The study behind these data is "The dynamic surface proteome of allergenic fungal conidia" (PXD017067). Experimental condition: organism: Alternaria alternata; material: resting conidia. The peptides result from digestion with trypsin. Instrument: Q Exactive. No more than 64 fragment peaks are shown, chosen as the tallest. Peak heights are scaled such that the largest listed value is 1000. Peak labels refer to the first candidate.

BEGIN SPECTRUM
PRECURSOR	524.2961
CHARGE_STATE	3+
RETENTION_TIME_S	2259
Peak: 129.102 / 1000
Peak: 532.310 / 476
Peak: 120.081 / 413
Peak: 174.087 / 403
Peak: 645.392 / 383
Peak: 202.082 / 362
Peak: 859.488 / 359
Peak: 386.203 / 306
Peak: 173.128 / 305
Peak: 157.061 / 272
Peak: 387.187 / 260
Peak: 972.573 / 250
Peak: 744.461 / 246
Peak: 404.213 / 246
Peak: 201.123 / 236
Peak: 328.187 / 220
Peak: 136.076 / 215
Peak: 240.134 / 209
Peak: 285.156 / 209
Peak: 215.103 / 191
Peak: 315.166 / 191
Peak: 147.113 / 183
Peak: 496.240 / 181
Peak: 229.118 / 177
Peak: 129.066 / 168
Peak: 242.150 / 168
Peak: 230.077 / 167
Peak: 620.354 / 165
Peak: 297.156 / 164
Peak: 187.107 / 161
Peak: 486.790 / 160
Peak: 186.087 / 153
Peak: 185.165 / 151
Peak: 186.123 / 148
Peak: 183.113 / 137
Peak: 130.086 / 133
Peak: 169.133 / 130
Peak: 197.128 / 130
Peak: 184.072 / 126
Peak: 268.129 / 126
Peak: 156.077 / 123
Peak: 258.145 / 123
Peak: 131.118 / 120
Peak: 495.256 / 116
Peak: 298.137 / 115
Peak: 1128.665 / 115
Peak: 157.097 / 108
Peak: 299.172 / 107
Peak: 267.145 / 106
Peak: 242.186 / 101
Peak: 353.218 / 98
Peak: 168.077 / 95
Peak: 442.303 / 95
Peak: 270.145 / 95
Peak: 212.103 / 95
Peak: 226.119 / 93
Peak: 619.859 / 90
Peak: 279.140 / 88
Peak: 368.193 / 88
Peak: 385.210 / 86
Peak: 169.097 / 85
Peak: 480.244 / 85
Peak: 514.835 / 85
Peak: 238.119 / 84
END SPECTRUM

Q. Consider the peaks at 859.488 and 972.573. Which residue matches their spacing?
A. They sit 113.085 apart, and that matches leucine or isoleucine (L/I) (residue mass 113.084).

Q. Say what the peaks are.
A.
147.113: y1
404.213: y3
532.310: y4
645.392: y5
744.461: y6
859.488: y7
972.573: y8
486.790: y8²⁺
1128.665: y10
202.082: b2
315.166: b3
129.102: y1-H2O
130.086: y1-NH3
258.145: y2-H2O
386.203: y3-H2O
387.187: y3-NH3
619.859: y11-H2O²⁺
620.354: y11-NH3²⁺
184.072: b2-H2O
297.156: b3-H2O
298.137: b3-NH3
174.087: a2
157.097: int GV
173.128: int SL-CO
183.113: int SL-H2O
186.087: int QG
187.107: int DV-CO
201.123: int SL
215.103: int DV
229.118: int LD
242.150: int LQ
242.186: int IK
285.156: int QGV
299.172: int LQG
328.187: int VLD
385.210: int GVLD

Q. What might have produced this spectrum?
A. {"NSLQGVLDVIKQEK": 0.99}

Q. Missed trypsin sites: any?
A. Yes, 1; the enzyme did not cut after K11.